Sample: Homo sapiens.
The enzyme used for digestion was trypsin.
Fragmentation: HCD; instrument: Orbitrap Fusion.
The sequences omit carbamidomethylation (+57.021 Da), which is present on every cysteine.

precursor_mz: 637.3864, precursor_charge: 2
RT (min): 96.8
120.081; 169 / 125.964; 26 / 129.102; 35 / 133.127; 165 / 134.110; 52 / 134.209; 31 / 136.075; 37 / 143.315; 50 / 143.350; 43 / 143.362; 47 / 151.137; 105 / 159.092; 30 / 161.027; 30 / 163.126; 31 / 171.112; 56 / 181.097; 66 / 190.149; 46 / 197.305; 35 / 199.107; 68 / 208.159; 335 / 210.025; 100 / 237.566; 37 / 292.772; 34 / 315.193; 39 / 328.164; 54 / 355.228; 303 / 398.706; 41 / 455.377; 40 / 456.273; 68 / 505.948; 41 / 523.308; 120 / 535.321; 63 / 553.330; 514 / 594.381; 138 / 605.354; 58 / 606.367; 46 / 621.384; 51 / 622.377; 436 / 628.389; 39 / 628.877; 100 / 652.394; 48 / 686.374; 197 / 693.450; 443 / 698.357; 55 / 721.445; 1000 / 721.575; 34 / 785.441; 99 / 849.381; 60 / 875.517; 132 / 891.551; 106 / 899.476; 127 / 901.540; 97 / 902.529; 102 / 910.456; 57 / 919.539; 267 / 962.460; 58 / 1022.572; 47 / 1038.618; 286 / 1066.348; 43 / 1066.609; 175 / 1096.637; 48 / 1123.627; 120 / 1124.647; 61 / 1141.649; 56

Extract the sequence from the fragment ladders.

For precursor m/z 637.3864 and charge 2+: neutral mass 1272.758 Da.

Take water plus a proton (19.018) as the start and read the y series from the C-terminus:
y1 151.137: +132.119 = K(+4.03)
y2 208.159: +57.022 = G
y3 355.228: +147.069 = F
y4 456.273: +101.045 = T
y5 553.330: +97.057 = P
y6 652.394: +99.064 = V
From the end of the y ladder to the whole peptide (MH+): 621.37 = a stretch that the mass alone does not identify

b ions: N-terminus first, starting mass one proton (1.007):
b? 523.308: +522.301 = a stretch that the mass alone does not identify
b? 622.377: +99.069 = V
b? 721.445: +99.068 = V
b? 919.539: +198.094 = perhaps P + T (order unknown)
b? 1066.609: +147.070 = F
b? 1123.627: +57.018 = G
From the final b ion to the full peptide (MH+, water subtracted): 132.13 = K(+4.03)

The steps fix {522.301}VVPTFGK(+4), where a mass stands for residues that they leave open.

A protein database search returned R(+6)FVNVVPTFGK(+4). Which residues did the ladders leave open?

- R(+6)FVN: calculated 522.301, observed 522.301
Peptide mass: 1272.759 Da (calculated).

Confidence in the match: 99%
Annotated peaks: 120.081: imm(F), 133.127: y_1-H2O, 134.110: y_1-NH3, 151.137: y_1, 171.112: PT-CO internal, 181.097: PT-H2O internal, 190.149: y_2-H2O, 199.107: PT internal, 208.159: y_2, 355.228: y_3, 456.273: y_4, 523.308: b_4, 535.321: y_5-H2O, 553.330: y_5, 594.381: a_5, 605.354: b_5-NH3, 622.377: b_5, 628.389: prec-H2O 2+, 628.877: prec-NH3 2+, 652.394: y_6, 693.450: a_6, 721.445: b_6, 891.551: a_8, 901.540: b_8-H2O, 902.529: b_8-NH3, 919.539: b_8, 1038.618: a_9, 1066.609: b_9, 1123.627: b_10